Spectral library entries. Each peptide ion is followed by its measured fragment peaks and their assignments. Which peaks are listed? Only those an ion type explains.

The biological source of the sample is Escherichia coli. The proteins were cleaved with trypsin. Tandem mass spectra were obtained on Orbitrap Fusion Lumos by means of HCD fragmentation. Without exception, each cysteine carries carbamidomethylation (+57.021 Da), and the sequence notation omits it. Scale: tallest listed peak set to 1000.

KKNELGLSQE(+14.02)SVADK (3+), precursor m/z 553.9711
* 262.140=198 (y2+)
* 333.178=242 (y3+)
* 386.696=215 (y7-H2O++)
* 392.241=308 (b7++)
* 426.753=248 (b8-H2O++)
* 432.246=207 (y4+)
* 439.218=304 (y8++)
* 490.782=208 (b9-H2O++)
* 499.787=212 (b9++)
* 500.286=271 (b4+)
* 519.279=551 (y5+)
* 548.297=1000 (precursor-NH3+++)
* 571.316=277 (b10++)
* 613.370=194 (b5+)
* 662.337=889 (y6+)
* 670.389=297 (b6+)
* 783.474=565 (b7+)
* 790.395=416 (y7+)
* 877.428=955 (y8+)
P(correct): 90%